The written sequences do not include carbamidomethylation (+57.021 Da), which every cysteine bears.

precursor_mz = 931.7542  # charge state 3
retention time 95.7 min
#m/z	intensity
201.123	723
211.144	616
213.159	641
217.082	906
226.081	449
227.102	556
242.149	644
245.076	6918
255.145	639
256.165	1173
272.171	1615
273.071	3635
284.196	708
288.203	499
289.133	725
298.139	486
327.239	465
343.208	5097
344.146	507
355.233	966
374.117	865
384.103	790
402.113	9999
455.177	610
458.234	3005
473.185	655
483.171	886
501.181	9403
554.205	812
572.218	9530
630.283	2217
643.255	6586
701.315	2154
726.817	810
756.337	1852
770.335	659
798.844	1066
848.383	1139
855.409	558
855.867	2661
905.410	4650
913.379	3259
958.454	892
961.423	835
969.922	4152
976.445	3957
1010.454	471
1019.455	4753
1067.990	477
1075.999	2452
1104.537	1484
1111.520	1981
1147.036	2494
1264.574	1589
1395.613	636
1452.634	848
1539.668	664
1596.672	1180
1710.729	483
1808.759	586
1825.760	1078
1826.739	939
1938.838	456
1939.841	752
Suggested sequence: (+42.01)-DDEVAALVIDNGSGMCKAGFAGDDAPR
Assignment confidence: 99%
Mods: acetylation on the N-terminus; Chemical formula: C115H181N33O44S2; Matched intensity: 93%; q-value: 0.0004; Observed mass: 2792.241 Da; Order not shown by the fragments: D1-D2, G22-D23, P26-R27
Peak identities: 213.159 = int. LV, 242.149 = int. VAA, 245.076 = a2, 255.145 = y2-17, 256.165 = int. AAL, 272.171 = y2, 273.071 = b2, 284.196 = int. ALV, 289.133 = int. CK, 343.208 = y3, 344.146 = int. DEV, 355.233 = int. VAAL, 374.117 = a3, 384.103 = b3-18, 402.113 = b3, 458.234 = y4, 473.185 = a4, 483.171 = b4-18, 501.181 = b4, 554.205 = b5-18, 572.218 = b5, 630.283 = y6, 643.255 = b6, 701.315 = y7, 726.817 = y14^2+, 756.337 = b7, 770.335 = y15^2+, 798.844 = y16^2+, 848.383 = y8, 855.409 = b8, 855.867 = y17^2+, 905.410 = y9, 913.379 = y18^2+, 969.922 = y19^2+, 976.445 = y10, 1010.454 = y20-18^2+, 1019.455 = y20^2+, 1075.999 = y21^2+, 1104.537 = y11, 1111.520 = y22^2+, 1147.036 = y23^2+, 1264.574 = y12, 1395.613 = y13, 1452.634 = y14, 1539.668 = y15, 1596.672 = y16, 1710.729 = y17, 1825.760 = y18, 1938.838 = y19, 1939.841 = y19 isotope

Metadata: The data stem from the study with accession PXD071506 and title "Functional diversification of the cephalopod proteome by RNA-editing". Species listed for the study: Homo sapiens and Doryteuthis pealeii. The study examines how extensive ADAR-mediated RNA editing (protein recoding) in the squid Doryteuthis pealeii reshapes the proteome, covering protein abundance, stability, subcellular localization, post-translational modifications and enzyme activity. It uses multi-protease abundance proteomics, phosphoproteomics and solvent-shift assays, with follow-up functional work on edited variants of the E3 ligase MARCHF5. Protein digestion was performed with trypsin. Instrument and fragmentation method: Orbitrap Exploris 480, HCD.